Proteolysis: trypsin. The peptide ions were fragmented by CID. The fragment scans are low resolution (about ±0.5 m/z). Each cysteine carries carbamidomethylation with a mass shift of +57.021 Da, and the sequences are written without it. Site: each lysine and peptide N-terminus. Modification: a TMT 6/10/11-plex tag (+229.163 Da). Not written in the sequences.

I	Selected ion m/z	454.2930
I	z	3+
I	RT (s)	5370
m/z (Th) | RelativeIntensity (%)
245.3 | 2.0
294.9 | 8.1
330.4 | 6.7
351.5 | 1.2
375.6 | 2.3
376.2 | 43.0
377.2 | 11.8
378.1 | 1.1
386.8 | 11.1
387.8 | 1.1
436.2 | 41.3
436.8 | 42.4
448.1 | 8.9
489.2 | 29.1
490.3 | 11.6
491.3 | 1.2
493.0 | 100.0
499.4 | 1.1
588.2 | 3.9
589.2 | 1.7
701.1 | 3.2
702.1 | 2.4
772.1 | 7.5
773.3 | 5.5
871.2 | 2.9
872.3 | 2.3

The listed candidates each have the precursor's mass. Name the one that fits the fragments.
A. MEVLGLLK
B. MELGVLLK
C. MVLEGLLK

It's A: MEVLGLLK. Ion types: b and y; matched: 11 for A, 9 for B and 6 for C.

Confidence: 0.99
Matched peaks:
* 376.2 = y1
* 489.2 = y2
* 330.4 = y4++
* 386.8 = y5++
* 871.2 = y6
* 436.2 = y6++
* 294.9 = b3++
* 436.8 = b6++
* 493.0 = b7++
* 448.1 = precursor-H2O+++
* 377.2 = y1 isotope
* 490.3 = y2 isotope